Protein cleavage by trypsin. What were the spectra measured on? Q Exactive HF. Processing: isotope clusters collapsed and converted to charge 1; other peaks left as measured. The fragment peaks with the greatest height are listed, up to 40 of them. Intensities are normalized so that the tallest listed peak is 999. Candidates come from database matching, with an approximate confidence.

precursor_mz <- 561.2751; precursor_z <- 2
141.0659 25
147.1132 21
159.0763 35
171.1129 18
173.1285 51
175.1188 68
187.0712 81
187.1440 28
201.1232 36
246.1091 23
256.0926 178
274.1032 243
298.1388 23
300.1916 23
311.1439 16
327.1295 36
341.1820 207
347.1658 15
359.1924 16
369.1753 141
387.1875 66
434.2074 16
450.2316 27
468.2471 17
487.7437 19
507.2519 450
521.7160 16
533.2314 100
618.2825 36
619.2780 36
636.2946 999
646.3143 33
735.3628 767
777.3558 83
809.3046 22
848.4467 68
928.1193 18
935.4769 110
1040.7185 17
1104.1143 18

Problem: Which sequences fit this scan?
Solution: ADSLVEGTSSR, 0.99

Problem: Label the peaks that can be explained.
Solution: {"175.12": "y1", "450.23": "y4", "507.25": "y5", "636.29": "y6", "735.36": "y7", "848.45": "y8", "935.48": "y9", "468.25": "y9 2+", "187.07": "b2", "274.10": "b3", "387.19": "b4", "618.28": "y6-H2O", "256.09": "b3-H2O", "369.18": "b4-H2O", "159.08": "a2", "246.11": "a3", "359.19": "a4", "173.13": "SL-CO internal", "201.12": "SL internal", "300.19": "SLV internal"}

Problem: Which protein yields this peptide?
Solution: Cap-specific mRNA (nucleoside-2'-O-)-methyltransferase 1 (Cmtr1, Q9DBC3), residues 72 to 82 (other genes whose proteins hold it: 2).